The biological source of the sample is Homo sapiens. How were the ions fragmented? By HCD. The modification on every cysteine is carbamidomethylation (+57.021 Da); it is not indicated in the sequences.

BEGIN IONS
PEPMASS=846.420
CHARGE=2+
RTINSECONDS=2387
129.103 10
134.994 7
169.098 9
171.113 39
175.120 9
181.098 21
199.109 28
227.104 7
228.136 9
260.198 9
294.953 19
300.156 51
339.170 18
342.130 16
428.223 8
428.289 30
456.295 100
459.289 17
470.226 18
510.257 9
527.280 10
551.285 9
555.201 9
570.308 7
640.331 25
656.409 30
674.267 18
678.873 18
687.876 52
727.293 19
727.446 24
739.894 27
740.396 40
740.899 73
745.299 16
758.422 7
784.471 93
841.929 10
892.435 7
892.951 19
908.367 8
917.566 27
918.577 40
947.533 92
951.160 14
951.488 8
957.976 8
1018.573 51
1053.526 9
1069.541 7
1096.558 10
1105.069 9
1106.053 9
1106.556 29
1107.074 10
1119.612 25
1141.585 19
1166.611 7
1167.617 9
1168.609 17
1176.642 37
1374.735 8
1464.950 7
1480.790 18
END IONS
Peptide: DSDPTGTAYGASIPLAR [very strong]
Modifications: none
Explained intensity: 49%
Cleavages seen: 10 of 16
Source protein: Sulfite oxidase, mitochondrial (SUOX, P51687)
Position in protein: 322-338
Taxon: Homo sapiens
Stretches of unproven order: D1-D3, P4-T5, S12-I13, P14-A16
Marked peaks: int(PT-CO) = 171.113, y1 = 175.120, int(PT-H2O) = 181.098, int(PT) = 199.109, y4 = 456.295, b6-H2O = 555.201, y6 = 656.409, b7 = 674.267, y14-H2O^2 = 678.873, y14^2 = 687.876, b8-H2O = 727.293, y7 = 727.446, b8 = 745.299, y8 = 784.471, b9 = 908.367, y9 = 947.533, y10 = 1018.573, y11 = 1119.612, y12 = 1176.642, y14 = 1374.735